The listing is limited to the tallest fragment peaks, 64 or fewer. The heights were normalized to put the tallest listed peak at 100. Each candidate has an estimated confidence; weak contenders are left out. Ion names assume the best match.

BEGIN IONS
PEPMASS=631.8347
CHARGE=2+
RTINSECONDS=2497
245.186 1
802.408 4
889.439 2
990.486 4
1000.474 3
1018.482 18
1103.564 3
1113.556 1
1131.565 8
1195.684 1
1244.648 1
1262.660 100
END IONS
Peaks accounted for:
- y_2, 245.186
- b_7, 802.408
- b_8, 889.439
- a_9, 990.486
- b_9-H2O, 1000.474
- b_9, 1018.482
- a_10, 1103.564
- b_10-H2O, 1113.556
- b_10, 1131.565
- parent, 1262.660
Assignment: KLRDSSDSELL, 90%
Mods: none | Precursor error: +2.7 ppm | Share of listed intensity explained: 98% | Precursor neutral mass: 1261.655 Da | Residues whose order the peaks leave open: K1-D7

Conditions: Biological source: Homo sapiens. Recorded for this sample: run type: fraction series; strain: SK-N-MC expressing HLA-A*02:01; material: cells; health: Ewing sarcoma; treatment: untreated; extract: HLA class I peptides (bb7.2 immunoprecipitation); fraction: 7. The peptides went into the measurement without being digested by a protease. The peptides were measured on Orbitrap Fusion.